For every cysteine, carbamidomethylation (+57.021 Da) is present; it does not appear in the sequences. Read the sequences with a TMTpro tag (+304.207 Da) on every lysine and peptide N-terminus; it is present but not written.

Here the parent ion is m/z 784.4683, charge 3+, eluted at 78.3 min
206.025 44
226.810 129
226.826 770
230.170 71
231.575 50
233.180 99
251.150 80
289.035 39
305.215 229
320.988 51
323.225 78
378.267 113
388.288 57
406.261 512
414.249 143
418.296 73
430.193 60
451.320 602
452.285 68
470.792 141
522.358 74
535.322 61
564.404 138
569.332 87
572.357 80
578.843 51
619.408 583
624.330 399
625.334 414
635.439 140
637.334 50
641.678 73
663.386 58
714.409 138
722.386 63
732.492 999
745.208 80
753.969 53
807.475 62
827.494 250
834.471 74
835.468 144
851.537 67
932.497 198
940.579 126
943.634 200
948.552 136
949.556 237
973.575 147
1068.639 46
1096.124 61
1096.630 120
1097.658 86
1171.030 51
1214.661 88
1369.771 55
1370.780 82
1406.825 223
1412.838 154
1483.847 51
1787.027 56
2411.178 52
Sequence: TPPGGLLQSVDLHPAIK (99%)
Chemical formula: C95[13C]14H181N23[15N]4O29
Monoisotopic mass: 2350.3870 Da
Error: -1.7 ppm
Intensity explained: 39%
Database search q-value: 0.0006
Residues whose order the peaks leave open: P2-G5, S9-V10, L12-H13
Interpreted peaks: 305.215 [whole tag]; 378.267 [a1]; 406.261 [b1]; 430.193 [internal-QSVD]; 451.320 [y1]; 535.322 [internal-PPGGLL]; 564.404 [y2]; 635.439 [y3]; 714.409 [b5]; 732.492 [y4]; 827.494 [b6]; 940.579 [b7]; 973.575 [y16++]; 1068.639 [b8]; 1097.658 [y7]; 1369.771 [b11]; 1370.780 [b11 13C]

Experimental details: enzyme=trypsin. Instrument for these spectra: Orbitrap Fusion Lumos.